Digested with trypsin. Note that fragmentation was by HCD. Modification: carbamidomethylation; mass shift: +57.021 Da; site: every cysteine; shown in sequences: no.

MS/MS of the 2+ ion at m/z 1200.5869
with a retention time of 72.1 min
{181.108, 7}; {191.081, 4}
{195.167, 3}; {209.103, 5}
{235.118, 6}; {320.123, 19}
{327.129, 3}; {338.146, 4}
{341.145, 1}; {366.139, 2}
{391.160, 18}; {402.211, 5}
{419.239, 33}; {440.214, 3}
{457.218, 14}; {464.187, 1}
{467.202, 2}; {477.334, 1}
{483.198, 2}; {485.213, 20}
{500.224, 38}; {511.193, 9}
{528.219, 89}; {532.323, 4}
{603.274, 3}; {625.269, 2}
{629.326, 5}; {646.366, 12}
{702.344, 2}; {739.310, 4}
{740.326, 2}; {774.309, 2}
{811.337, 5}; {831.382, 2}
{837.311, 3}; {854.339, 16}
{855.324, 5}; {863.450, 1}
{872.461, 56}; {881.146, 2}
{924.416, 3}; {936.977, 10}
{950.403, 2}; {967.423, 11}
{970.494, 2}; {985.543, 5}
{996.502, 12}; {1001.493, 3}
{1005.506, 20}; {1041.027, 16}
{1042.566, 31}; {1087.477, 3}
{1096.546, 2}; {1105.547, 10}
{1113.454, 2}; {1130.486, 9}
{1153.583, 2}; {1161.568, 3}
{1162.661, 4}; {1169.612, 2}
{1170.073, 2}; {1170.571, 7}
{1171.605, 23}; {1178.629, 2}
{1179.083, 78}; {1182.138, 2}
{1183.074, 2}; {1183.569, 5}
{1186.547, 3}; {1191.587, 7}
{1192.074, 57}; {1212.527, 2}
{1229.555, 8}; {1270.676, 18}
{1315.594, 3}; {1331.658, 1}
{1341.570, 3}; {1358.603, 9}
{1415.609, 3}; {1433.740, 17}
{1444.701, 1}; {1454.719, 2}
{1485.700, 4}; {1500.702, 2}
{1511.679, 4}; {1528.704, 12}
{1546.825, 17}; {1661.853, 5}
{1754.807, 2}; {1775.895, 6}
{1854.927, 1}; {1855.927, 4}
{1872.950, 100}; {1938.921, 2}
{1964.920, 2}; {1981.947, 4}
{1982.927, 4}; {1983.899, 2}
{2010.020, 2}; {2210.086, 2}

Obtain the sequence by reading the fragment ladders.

A precursor at m/z 1200.5869 with charge 2+ means a neutral mass of 2399.159 Da.

y ladder from the C-terminus, baseline water + proton = 19.018:
y? 419.239: +400.221 = an unread stretch
y? 532.323: +113.084 = L/I
y? 646.366: +114.043 = N
y? 872.461: +226.095 = possibly E + P
y? 985.543: +113.082 = L/I
y? 1042.566: +57.023 = G
y? 1171.605: +129.039 = E
y? 1270.676: +99.071 = V
y? 1433.740: +163.064 = Y
y? 1546.825: +113.085 = L/I
y? 1661.853: +115.028 = D
y? 1775.895: +114.042 = N
y? 1872.950: +97.055 = P
y? 2010.020: +137.070 = H
y? 2210.086: +200.066 = possibly A + E
Beyond the last y ion, up to the whole peptide (MH+): 190.08 = F with the terminal +43.01

The b ions, taken from the N-terminus, build up from a proton (1.007):
b1 191.081: +190.074 = F with the terminal +43.01
b2 320.123: +129.042 = E
b3 391.160: +71.037 = A
b4 528.219: +137.059 = H
b5 625.269: +97.050 = P
b6 739.310: +114.041 = N
b7 854.339: +115.029 = D
b8 967.423: +113.084 = L/I
b9 1130.486: +163.063 = Y
b10 1229.555: +99.069 = V
b11 1358.603: +129.048 = E
b12 1415.609: +57.006 = G
b13 1528.704: +113.095 = L/I
b15 1754.807: +226.103 = possibly E + P

These singly charged ions give only part of the sequence: [Carbamyl]-FEAHPNDLYVEGL[gap 226.103]NL[gap 400.221]. I and L are not distinguished.

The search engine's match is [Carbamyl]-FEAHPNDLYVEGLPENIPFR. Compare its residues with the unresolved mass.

226.103: PE, 226.095 by calculation
400.221: PFR, 400.222 by calculation
Whole peptide: calculated 2399.155 Da, measured 2399.159.

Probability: 99%
Fragment matches: 1872.950: y16, 528.219: b4, 1192.074: prec-NH3++, 872.461: y7, 500.224: a4, 419.239: y3, 1042.566: y9, 1171.605: y10, 1005.506: y17++, 320.123: b2, 391.160: b3, 1270.676: y11, 1433.740: y12, 1546.825: y13, 854.339: b7, 1041.027: y18++, 996.502: y17-H2O++, 646.366: y5, 1528.704: b13, 967.423: b8, 936.977: y16++, 1105.547: y19++, 1130.486: b9, 1358.603: b11, 1229.555: b10, 1191.587: prec-H2O++, 181.108: int(AH-CO), 1775.895: y15, 235.118: int(HP), 1661.853: y14, 402.211: y3-NH3, 209.103: int(AH), 985.543: y8, 532.323: y4, 191.081: b1, 1855.927: y16-NH3, 739.310: b6, 338.146: int(EAH), 1511.679: b13-NH3, 603.274: int(PNDLY), 327.129: int(PND), 440.214: int(PNDL), 1341.570: b11-NH3, 1415.609: b12, 837.311: b7-NH3, 950.403: b8-NH3, 1096.546: y19-H2O++, 702.344: int(PNDLYV), 1113.454: b9-NH3, 2010.020: y17, 625.269: b5, 1212.527: b10-NH3, 2210.086: y19, 1500.702: a13, 1754.807: b15, 341.145: int(PEN), 464.187: int(HPND), 1854.927: y16-H2O